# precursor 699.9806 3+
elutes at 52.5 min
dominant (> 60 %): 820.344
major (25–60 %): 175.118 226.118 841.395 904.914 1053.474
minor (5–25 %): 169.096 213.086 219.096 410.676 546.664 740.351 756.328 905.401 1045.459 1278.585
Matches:
* KPAAGEGETPDPQPGGPAEAAE + a sodium ion in place of a proton (+21.982 Da) (site open) (about even)
Neutral mass: 2096.920 Da
Fragment matches:
m/z 169.096: internal-PA
m/z 213.086: internal-PD
m/z 219.096: y2+
m/z 226.118: internal-PQ
m/z 740.351: b8+
m/z 820.344: y9+
m/z 841.395: b9+
m/z 904.914: b19++
m/z 1045.459: y11+
m/z 1053.474: b11+
m/z 1278.585: b13+

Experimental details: Species listed for the study: Alteromonas macleodii and Ruegeria pomeroyi DSS-3. Sample conditions: strain: DSS-3; material: cells; medium: acetate. Proteolysis was carried out with trypsin. Instrument = Orbitrap Fusion.